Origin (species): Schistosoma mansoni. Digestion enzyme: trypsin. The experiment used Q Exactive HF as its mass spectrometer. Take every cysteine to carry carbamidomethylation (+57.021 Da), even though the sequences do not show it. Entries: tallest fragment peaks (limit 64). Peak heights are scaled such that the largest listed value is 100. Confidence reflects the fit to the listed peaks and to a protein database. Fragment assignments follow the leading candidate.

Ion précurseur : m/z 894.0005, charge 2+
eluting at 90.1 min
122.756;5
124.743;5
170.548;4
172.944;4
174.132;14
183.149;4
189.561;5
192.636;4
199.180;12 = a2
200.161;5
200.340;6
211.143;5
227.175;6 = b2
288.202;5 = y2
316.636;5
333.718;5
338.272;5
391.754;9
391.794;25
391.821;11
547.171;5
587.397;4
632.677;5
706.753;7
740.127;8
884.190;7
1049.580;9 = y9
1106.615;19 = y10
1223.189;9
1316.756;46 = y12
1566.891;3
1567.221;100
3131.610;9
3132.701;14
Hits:
1. LIEDPLGSLDLFSVIR (0.90)
Mods: none; Monoisotopic mass: 1785.9877 Da; Error: -0.7 ppm; Bonds covered: 5 of 15; Protein match: ATP-diphosphohydrolase 1 (ATPDase1, Q7YTA4); Protein positions: 161-176; Order taken from the database: E3-D4, P5-L6, S8-V14, I15-R16